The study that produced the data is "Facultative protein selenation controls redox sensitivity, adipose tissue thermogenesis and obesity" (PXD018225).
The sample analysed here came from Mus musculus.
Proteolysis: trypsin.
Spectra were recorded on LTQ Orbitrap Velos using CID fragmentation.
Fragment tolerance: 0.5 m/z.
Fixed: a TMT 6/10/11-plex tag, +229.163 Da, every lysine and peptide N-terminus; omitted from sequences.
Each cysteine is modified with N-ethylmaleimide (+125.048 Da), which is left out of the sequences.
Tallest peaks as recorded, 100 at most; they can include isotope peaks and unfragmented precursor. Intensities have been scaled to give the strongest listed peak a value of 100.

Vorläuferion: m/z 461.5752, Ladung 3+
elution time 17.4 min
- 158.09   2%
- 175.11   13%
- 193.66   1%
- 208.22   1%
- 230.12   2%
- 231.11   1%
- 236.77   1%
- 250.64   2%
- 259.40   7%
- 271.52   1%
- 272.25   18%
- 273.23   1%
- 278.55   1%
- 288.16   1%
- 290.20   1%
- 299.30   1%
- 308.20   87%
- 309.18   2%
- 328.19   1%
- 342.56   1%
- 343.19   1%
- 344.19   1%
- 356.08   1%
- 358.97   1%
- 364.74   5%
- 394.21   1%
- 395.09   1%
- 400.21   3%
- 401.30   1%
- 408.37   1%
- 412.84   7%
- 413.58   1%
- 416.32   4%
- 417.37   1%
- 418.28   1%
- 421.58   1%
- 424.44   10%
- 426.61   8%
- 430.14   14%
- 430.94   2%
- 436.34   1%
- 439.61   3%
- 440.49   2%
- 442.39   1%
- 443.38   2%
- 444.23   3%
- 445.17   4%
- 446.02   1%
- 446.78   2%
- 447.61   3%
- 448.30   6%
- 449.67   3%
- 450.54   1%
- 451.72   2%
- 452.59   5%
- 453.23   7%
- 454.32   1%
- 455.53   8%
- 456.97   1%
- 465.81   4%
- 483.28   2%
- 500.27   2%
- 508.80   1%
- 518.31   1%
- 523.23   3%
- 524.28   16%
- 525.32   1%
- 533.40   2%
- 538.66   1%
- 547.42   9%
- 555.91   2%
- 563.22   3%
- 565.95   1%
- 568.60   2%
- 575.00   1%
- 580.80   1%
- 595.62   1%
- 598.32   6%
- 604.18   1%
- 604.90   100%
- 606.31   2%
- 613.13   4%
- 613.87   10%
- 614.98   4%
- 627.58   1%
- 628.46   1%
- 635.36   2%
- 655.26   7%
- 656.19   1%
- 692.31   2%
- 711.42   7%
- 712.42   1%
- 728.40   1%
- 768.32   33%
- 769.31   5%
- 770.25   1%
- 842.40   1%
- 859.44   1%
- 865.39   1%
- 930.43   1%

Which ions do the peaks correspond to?
175.11 -> y1+ +R, 453.23 -> y3+ +YD, 524.28 -> y4+ +A, 655.26 -> y5+ +M, 768.32 -> y6+ +L, 250.64 -> b3++ +RGG, 308.20 -> b4++ +D, 364.74 -> b5++ +L, 430.14 -> b6++ +M, 465.81 -> b7++ +A, 547.42 -> b8++ +Y, 604.90 -> b9++ +D, 272.25 -> y2-H2O+, 598.32 -> b4-NH3+, 711.42 -> b5-NH3+, 455.53 -> parent-H2O+++, 454.32 -> y3+ iso1, 525.32 -> y4+ iso1, 656.19 -> y5+ iso1, 712.42 -> b5-NH3+ iso1, 769.31 -> y6+ iso1

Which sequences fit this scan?
RGGDLMAYDR, probability 0.99

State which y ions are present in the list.
y1, y3, y4, y5 and y6.